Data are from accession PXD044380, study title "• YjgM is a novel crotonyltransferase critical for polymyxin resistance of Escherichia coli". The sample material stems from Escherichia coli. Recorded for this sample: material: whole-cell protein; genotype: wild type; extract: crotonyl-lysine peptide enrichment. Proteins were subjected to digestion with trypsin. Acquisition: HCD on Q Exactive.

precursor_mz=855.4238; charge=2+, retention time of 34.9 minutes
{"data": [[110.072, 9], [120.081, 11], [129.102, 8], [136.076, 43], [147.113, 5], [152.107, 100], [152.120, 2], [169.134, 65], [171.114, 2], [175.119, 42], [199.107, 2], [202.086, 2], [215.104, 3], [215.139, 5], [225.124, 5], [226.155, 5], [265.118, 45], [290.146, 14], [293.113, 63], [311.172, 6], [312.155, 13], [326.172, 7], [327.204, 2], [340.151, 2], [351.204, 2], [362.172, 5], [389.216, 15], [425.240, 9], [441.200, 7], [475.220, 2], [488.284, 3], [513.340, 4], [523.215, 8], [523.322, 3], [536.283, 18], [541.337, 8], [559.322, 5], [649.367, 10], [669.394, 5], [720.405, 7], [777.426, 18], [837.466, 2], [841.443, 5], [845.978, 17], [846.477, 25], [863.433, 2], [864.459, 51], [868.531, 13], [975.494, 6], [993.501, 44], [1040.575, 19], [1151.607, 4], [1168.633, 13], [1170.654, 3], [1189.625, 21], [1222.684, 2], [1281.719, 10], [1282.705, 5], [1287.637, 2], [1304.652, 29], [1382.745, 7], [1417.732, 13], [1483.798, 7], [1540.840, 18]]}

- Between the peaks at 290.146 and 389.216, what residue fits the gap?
  Here the gap is 99.070, a match for valine (V) with its residue mass of 99.068.

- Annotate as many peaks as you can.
  175.119 → y1
290.146 → y2
389.216 → y3
536.283 → y4
649.367 → y5
720.405 → y6
777.426 → y7
864.459 → y8
993.501 → y9
1189.625 → y10
1304.652 → y11
1417.732 → y12
293.113 → b2
975.494 → y9-H2O
265.118 → a2
215.104 → internal-VD
312.155 → internal-DK[+68.0262]
326.172 → internal-K[+68.0262]E
362.172 → internal-FVD
425.240 → internal-IDK[+68.0262]
441.200 → internal-DK[+68.0262]E
120.081 → imm. F
136.076 → imm. Y

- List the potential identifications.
  YEIDK[+68.0262]ESGALFVDR
Chance of being right: 99%
Other candidates: none found

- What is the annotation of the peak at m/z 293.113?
  It is b2 at m/z 293.113: the first 2 residues (YE), charge 1+.

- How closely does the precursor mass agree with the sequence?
  Error in ppm: +1.3 (calculated m/z 855.4227).

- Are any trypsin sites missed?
  None were missed.